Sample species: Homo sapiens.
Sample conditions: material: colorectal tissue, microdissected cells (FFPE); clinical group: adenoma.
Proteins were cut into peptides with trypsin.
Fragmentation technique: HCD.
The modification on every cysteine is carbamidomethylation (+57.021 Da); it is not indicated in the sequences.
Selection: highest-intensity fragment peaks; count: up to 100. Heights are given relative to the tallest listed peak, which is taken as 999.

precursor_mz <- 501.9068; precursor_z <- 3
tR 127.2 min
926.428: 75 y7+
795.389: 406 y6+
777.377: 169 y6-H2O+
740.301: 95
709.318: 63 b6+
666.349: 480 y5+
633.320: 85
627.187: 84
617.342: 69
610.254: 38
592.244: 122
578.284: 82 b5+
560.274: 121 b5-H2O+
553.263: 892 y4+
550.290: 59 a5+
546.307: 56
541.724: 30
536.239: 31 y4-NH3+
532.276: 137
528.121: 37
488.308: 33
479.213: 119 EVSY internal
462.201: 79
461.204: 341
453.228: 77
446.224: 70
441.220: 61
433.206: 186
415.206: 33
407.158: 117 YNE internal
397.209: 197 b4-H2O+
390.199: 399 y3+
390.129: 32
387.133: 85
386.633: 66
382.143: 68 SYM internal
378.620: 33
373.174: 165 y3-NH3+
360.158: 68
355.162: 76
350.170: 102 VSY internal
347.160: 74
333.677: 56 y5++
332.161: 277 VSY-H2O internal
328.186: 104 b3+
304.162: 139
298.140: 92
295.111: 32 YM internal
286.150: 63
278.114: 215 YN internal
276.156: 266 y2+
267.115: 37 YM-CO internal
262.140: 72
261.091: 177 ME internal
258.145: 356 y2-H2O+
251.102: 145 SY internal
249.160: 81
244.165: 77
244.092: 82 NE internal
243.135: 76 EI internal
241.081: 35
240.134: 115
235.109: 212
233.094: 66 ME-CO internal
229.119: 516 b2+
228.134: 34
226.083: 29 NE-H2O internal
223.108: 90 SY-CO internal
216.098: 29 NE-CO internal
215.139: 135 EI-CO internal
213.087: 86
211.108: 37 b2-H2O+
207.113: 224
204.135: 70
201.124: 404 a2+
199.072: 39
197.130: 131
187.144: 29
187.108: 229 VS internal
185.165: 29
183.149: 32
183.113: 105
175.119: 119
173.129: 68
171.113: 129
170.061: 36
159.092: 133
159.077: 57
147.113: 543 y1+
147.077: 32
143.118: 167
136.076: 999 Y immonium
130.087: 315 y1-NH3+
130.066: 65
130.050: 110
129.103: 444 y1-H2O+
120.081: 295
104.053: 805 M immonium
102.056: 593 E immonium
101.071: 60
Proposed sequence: VEVSYMEIYNEK [99%]
PTMs: none | Formula: C67H102N14O23S | Mass error: +1.5 ppm | Backbone bonds with an ion: 9 of 11